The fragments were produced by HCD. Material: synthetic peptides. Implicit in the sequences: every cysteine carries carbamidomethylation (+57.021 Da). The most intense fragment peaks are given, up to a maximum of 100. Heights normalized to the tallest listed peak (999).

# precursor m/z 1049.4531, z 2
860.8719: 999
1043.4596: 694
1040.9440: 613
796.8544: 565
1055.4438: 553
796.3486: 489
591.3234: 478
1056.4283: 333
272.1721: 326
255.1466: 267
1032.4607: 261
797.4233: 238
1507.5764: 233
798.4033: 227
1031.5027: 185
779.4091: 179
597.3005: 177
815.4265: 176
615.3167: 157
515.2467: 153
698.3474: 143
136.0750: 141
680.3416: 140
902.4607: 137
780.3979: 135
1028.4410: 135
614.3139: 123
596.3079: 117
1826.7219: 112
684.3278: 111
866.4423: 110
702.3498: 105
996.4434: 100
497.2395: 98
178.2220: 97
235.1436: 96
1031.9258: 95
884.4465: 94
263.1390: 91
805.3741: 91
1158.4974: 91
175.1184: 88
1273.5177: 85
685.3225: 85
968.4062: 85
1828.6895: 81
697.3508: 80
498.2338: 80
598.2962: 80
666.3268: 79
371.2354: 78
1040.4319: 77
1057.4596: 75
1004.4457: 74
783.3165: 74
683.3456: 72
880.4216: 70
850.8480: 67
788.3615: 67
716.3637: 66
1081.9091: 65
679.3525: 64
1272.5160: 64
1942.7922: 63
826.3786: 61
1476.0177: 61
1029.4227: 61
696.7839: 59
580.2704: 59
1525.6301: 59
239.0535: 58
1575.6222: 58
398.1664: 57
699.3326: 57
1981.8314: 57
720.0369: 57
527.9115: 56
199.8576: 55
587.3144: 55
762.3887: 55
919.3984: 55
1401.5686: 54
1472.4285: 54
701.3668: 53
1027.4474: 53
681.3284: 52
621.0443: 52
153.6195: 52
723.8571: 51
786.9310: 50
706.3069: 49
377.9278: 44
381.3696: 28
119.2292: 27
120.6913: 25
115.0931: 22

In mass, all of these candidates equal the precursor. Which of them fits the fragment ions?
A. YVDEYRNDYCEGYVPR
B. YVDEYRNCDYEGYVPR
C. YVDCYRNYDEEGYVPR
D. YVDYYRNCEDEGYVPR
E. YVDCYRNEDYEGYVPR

A: YVDEYRNDYCEGYVPR.

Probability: 0.99
Fragment annotation: y_1 +R at 175.1184, y_2 +P at 272.1721, y_3 +V at 371.2354, y_5 +GY at 591.3234, y_8 +YCE at 1043.4596, y_9 +D at 1158.4974, y_10 +N at 1272.5160, y_12^2+ +YR at 796.3486, y_13^2+ +E at 860.8719, b_2 +YV at 263.1390, b_6 at 826.3786, b_8 +ND at 1055.4438, b_11 +YCE at 1507.5764, b_14 +GYV at 1826.7219, y_2-17 at 255.1466, y_6-18 at 702.3498, y_11-17^2+ at 706.3069, a_2 at 235.1436, a_8 at 1027.4474, p-18^2+ at 1040.4319, p-17^2+ at 1040.9440, imm Y at 136.0750, y_12^2+ isotope at 796.8544, y_10 isotope at 1273.5177